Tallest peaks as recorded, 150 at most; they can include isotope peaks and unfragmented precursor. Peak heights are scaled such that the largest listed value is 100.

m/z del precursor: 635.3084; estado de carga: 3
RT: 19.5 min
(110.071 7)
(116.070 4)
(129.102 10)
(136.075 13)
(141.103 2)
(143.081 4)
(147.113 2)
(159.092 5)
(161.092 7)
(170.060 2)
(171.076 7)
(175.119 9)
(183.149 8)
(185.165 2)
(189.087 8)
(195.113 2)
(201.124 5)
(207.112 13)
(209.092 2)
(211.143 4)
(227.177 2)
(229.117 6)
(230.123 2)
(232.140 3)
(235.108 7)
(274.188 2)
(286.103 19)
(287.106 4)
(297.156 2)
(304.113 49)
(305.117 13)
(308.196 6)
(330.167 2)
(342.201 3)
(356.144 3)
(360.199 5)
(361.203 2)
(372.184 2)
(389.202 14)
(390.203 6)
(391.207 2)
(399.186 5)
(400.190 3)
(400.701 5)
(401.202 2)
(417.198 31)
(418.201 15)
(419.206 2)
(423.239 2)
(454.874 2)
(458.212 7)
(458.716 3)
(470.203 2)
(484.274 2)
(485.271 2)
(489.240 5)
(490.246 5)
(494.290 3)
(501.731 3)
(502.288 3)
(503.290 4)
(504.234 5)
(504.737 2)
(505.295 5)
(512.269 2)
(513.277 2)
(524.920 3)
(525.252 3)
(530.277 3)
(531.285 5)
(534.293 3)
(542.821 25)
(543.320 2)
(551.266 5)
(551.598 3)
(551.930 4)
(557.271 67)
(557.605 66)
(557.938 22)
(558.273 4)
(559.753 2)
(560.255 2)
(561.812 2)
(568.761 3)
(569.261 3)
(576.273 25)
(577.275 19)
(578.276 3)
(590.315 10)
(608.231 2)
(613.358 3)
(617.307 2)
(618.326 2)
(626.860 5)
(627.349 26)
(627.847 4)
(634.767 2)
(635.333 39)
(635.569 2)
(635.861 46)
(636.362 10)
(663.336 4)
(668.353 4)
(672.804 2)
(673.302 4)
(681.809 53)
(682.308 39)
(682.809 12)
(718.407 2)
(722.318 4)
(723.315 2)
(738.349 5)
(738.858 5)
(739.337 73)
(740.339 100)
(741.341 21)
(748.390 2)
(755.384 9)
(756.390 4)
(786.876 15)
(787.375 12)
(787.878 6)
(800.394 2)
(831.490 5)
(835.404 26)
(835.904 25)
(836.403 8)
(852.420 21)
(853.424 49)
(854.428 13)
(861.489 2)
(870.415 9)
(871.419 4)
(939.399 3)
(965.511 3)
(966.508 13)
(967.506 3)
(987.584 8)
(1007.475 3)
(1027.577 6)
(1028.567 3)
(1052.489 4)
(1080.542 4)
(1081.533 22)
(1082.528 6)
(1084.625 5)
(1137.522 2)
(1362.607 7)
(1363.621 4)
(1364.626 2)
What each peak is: 175.119 (y1) | 505.295 (y4) | 668.353 (y5) | 755.384 (y6) | 870.415 (y7) | 1007.475 (y8) | 568.761 (y9(2+)) | 1362.607 (y11) | 681.809 (y11(2+)) | 738.349 (y12(2+)) | 786.876 (y13(2+)) | 524.920 (y13(3+)) | 835.404 (y14(2+)) | 557.271 (y14(3+)) | 235.108 (b2) | 559.753 (y9-H2O(2+)) | 672.804 (y11-H2O(2+)) | 207.112 (a2) | 308.196 (int PPI) | 356.144 (int PEE) | 534.293 (int PPIPE) | 608.231 (int PEEHD) | 663.336 (int PPIPEE) | 110.071 (Imm-H) | 136.075 (Imm-Y) | 525.252 (y13(3+) 13C) | 557.605 (y14(3+) 13C) | 557.938 (y14(3+) 13C2) | 558.273 (y14(3+) 13C3) | 560.255 (y9-H2O(2+) 13C) | 569.261 (y9(2+) 13C) | 673.302 (y11-H2O(2+) 13C) | 682.308 (y11(2+) 13C) | 682.809 (y11(2+) 13C2) | 756.390 (y6 13C) | 787.375 (y13(2+) 13C) | 787.878 (y13(2+) 13C2) | 835.904 (y14(2+) 13C) | 836.403 (y14(2+) 13C2) | 871.419 (y7 13C) | 1363.621 (y11 13C) | 1364.626 (y11 13C2)
Candidates:
1. YAPPIPEEHDSYCVKR, probability 99%
Modified residues: none
Calculated mass: 1902.8934 Da
Error: +5.2 ppm
Explained intensity: 34%
From protein: Uncharacterized protein (Amuc_0283, B2UMR9)
Location: 45-60
Protein's organism: Akkermansia muciniphila
Neutral mass: 1902.903 Da
Order not shown by the fragments: Y1-A2, P6-E7, C13-K15
Likely co-fragmented peptide: STDLIYSEQGR, charge 2, m/z 634.81; its peaks: 189.087 (b2) | 232.140 (y2) | 304.113 (b3) | 360.199 (y3) | 417.198 (b4) | 489.240 (y4) | 576.273 (y5) | 739.337 (y6) | 852.420 (y7)

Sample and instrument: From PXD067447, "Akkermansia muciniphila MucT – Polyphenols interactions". The biological material was derived from Akkermansia muciniphila ATCC BAA-835. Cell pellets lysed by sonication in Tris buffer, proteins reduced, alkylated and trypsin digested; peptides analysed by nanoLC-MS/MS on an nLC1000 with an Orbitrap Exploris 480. Sample details: strain: MucT (ATCC BAA-835); material: cells; medium: basal medium; treatment: vehicle control; time: 21 h. Digest: trypsin. How were the spectra acquired? On Orbitrap Exploris 480, using HCD.